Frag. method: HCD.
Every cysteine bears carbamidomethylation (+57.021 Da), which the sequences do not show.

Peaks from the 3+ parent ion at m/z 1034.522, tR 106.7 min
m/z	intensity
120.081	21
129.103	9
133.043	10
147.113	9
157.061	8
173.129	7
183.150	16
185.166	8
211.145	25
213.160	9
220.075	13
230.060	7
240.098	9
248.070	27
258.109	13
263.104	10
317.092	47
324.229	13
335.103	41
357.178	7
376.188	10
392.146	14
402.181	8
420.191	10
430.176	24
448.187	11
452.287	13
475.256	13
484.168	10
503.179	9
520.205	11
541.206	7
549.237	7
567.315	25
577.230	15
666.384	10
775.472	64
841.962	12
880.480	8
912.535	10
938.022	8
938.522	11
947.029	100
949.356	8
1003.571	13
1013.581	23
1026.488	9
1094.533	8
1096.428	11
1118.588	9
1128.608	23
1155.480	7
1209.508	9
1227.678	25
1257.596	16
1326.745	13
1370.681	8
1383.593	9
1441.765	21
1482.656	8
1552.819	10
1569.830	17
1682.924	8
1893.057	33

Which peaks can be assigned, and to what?
147.113 = y1, 775.472 = y7, 912.535 = y8, 1013.581 = y9, 1128.608 = y10, 1227.678 = y11, 1326.745 = y12, 1441.765 = y13, 1569.830 = y14, 1682.924 = y15, 841.962 = y15^2, 1893.057 = y17, 947.029 = y17^2, 1003.571 = y18^2, 248.070 = b2, 335.103 = b3, 448.187 = b4, 577.230 = b5, 949.356 = b8, 1096.428 = b9, 1209.508 = b10, 129.103 = y1-18, 938.022 = y17-18^2, 938.522 = y17-17^2, 230.060 = b2-18, 317.092 = b3-18, 430.176 = b4-18, 133.043 = a1, 220.075 = a2, 420.191 = a4, 549.237 = a5, 183.150 = int(IP-28), 211.145 = int(IP), 240.098 = int(EQ-18), 258.109 = int(EQ), 263.104 = int(DF), 324.229 = int(IPL), 357.178 = int(LQD), 376.188 = int(DFI), 392.146 = int(EDF), 452.287 = int(PLLQ), 520.205 = int(QEDF), 567.315 = int(PLLQD), 666.384 = int(PLLQDV), 120.081 = imm F

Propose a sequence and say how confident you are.
CSSLEQEDFIPLLQDVVDTHPGLTFLK (confidence 99%)
Probable second peptide in the scan: VIFDIVDLCTTWEAMEK (2+, m/z 1035.50): 213.160 = b2, 475.256 = b4, 1155.480 = y9, 1383.593 = y11, 1482.656 = y12